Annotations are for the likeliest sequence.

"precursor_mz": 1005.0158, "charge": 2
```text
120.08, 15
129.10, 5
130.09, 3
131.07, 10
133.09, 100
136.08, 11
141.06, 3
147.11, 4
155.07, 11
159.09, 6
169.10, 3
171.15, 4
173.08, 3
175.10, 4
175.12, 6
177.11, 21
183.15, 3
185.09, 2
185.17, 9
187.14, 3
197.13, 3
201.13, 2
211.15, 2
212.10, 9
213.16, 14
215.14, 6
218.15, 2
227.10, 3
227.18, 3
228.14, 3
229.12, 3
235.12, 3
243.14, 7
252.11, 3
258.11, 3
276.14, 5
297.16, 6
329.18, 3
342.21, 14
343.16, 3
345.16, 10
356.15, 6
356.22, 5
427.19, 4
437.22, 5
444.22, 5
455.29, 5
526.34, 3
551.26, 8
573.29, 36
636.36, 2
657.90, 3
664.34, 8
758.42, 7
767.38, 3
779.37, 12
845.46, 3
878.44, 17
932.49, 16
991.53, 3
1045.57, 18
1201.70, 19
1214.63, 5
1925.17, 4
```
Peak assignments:
y1-H2O 129.10
y1-NH3 130.09
immonium Y 136.08
y1 147.11
immonium W 159.09
a2 185.17
y2-NH3 201.13
b2 213.16
y2 218.15
y3-H2O 329.18
b3 342.21
internal PEE 356.15
internal IEL 356.22
internal PEEA 427.19
b4 455.29
y5 573.29
Putative IDs:
#1 VIELLYSWTM[Oxidation]ALPEEAK | 90%
Chemical formula: C93H145N19O28S
Mass error: -2.8 ppm
Share of listed intensity explained: 24%
Cleavages seen: 6 of 16
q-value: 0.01
Precursor neutral mass: 2008.017 Da
Order not shown by the fragments: V1-I2, L5-L12, P13-E15

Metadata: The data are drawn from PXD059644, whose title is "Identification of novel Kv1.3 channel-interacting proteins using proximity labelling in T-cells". Origin (species): Homo sapiens. Sample conditions: strain: Jurkat clone E6-1; material: cells; medium: RPMI-1640 with 10% FBS. The proteins underwent trypsin digestion. Measurements were performed with Q Exactive as the instrument. Processing: isotope clusters collapsed and converted to charge 1; other peaks left as measured.